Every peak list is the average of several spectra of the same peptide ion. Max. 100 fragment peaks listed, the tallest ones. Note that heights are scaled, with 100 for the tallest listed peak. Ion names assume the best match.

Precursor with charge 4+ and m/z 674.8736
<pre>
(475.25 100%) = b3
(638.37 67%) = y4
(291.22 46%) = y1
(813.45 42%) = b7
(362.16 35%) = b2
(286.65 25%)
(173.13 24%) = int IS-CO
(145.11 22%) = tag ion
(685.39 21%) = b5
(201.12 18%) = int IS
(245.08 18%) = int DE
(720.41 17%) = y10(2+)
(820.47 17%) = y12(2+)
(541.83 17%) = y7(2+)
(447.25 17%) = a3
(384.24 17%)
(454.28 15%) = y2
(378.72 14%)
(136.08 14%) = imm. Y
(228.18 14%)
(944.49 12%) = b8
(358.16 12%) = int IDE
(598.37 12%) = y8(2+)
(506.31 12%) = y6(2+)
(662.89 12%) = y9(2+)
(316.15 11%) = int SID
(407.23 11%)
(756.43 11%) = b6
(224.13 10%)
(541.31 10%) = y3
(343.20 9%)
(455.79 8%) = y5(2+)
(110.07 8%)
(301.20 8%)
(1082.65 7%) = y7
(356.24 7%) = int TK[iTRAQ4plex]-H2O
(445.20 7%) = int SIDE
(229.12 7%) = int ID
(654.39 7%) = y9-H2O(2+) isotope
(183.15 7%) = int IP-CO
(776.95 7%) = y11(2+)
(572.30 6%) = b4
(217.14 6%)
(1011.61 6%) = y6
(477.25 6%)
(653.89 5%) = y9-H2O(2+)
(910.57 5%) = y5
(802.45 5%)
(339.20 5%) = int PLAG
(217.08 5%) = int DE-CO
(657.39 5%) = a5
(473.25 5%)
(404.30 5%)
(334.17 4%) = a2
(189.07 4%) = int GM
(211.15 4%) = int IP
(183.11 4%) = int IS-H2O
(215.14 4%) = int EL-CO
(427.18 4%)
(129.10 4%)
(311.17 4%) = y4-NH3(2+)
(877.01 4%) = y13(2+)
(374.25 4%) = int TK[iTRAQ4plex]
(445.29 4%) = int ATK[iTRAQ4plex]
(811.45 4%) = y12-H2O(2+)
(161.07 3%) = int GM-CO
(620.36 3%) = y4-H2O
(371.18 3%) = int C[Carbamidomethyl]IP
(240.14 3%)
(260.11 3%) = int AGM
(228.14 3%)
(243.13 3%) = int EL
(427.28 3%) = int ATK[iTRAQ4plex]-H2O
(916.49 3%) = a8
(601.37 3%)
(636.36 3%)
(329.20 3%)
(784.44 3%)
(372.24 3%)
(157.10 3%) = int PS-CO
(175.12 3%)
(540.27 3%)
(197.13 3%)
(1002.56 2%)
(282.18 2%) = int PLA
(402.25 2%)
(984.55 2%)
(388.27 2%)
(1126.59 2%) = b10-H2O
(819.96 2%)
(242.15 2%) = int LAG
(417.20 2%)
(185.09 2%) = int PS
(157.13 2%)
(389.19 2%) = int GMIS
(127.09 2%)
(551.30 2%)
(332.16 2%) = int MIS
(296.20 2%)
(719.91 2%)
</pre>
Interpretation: [iTRAQ4plex]-GC[Carbamidomethyl]IPLAGMISIDELATK[iTRAQ4plex]PSYK[iTRAQ4plex]
Reliability: 99%
Next best: none close
Chemical formula: C112[13C]9H202N27[15N]3O34S2
Theoretical neutral mass: 2695.4654 Da
Matched intensity: 79%
Cleavages seen: 19 of 20

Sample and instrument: Organism: Plasmodium falciparum. Fragmentation mode: HCD.